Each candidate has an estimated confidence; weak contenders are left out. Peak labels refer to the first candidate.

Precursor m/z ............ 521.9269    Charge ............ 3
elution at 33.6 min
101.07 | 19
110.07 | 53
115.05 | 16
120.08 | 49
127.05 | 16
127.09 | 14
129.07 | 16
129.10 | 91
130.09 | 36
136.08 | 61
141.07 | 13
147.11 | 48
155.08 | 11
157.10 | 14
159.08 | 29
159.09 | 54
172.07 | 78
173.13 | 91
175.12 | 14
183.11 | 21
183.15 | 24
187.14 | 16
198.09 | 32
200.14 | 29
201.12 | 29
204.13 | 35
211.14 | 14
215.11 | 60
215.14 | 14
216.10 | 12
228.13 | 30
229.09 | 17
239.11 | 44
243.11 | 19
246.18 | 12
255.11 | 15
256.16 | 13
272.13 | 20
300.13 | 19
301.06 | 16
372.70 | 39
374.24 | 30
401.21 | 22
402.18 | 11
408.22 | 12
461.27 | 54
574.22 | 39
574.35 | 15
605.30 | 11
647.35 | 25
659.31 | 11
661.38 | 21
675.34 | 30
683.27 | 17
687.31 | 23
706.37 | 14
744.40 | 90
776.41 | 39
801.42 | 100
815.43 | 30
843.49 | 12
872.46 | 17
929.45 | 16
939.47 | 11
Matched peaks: 110.07 Imm-H; 129.10 y_1-H2O; 130.09 y_1-NH3; 136.08 Imm-Y; 147.11 y_1; 239.11 b_2; 246.18 y_2; 402.18 b_3; 574.22 b_5; 574.35 y_5; 659.31 a_6; 661.38 y_6; 687.31 b_6; 776.41 y_7
Possible sequences: {"THYGDLTDSTNLVK": "almost certain"}
Molecular formula: C67H106N18O25
Cleavages seen: 9 of 13
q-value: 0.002
Neutral mass: 1562.759 Da

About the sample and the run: Sample species: Actinia fragacea. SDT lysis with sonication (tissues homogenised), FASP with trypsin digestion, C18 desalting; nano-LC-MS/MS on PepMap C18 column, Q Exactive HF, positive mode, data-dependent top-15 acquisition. Protease used: trypsin. Acquisition was done on Q Exactive HF.